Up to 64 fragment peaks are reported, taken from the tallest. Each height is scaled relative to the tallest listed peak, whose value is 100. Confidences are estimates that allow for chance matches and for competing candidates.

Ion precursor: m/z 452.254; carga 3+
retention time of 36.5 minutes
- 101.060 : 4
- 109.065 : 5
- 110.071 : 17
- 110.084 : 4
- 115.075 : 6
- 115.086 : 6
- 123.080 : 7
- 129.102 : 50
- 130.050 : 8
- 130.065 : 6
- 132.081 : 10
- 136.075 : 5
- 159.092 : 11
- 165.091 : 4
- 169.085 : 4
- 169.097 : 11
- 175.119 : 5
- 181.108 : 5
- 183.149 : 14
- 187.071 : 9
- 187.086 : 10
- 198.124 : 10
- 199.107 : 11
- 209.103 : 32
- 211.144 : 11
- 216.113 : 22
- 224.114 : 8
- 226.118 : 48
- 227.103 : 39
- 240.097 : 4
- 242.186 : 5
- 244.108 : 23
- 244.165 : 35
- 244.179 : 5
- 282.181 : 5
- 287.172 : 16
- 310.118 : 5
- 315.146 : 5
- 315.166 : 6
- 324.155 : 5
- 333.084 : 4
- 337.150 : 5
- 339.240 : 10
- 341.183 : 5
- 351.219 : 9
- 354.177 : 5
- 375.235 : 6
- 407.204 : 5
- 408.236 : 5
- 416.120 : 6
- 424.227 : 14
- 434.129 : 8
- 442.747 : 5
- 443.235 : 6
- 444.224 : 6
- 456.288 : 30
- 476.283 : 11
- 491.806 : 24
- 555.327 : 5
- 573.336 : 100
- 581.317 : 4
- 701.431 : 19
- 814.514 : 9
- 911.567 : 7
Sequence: no reliable match

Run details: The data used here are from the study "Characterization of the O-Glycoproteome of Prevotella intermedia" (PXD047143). Organism of origin: Prevotella intermedia ATCC 25611 = DSM 20706. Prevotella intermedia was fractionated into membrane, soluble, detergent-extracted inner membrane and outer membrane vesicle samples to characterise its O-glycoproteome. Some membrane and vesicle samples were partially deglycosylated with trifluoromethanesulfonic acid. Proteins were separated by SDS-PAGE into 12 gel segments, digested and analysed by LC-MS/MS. Experimental condition: strain: ATCC 25611. The peptides result from digestion with trypsin. Acquisition was done on Orbitrap Fusion Lumos.